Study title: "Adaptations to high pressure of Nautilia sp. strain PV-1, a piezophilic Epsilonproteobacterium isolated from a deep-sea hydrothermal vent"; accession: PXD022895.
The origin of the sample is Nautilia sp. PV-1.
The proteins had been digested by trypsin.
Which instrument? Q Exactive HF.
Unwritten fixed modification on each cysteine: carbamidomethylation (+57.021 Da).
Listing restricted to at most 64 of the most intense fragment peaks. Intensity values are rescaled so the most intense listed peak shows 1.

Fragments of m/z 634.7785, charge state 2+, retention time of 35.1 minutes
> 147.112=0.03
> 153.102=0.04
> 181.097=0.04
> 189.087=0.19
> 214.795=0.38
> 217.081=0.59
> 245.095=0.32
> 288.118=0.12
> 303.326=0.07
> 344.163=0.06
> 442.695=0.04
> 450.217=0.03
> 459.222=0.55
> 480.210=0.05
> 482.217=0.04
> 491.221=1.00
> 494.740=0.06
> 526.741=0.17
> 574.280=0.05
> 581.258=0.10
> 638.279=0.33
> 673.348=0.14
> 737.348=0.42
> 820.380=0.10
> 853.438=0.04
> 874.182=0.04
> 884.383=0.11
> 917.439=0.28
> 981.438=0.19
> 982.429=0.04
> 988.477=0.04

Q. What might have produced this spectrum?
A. SEAPM[+15.9949]VGTGM[+15.9949]EK
Assignment confidence: 99%

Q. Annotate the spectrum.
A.
  147.112 y_1
  480.210 y_4
  581.258 y_5
  638.279 y_6
  737.348 y_7
  884.383 y_8
  442.695 y_8²⁺
  981.438 y_9
  491.221 y_9²⁺
  526.741 y_10²⁺
  217.081 b_2
  288.118 b_3
  574.280 y_6-CH4SO
  673.348 y_7-CH4SO
  820.380 y_8-CH4SO
  917.439 y_9-CH4SO
  459.222 y_9-CH4SO²⁺
  482.217 y_9-H2O²⁺
  988.477 y_10-CH4SO
  494.740 y_10-CH4SO²⁺
  189.087 a_2
  245.095 internal-PM[+15.9949]
  344.163 internal-PM[+15.9949]V

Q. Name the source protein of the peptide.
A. DNA-directed RNA polymerase subunit beta (rpoB, B9L7J6, Nautilia profundicola), residues 708 to 719.

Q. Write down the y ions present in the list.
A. y1, y4, y5, y6, y7, y8, y9 and y10.

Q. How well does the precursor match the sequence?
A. The theoretical m/z is 634.7785, which gives an error of 0.0 ppm.

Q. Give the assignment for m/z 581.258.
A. m/z 581.258 is identified as y_5, representing the last 5 residues (TGMEK), charge 1+.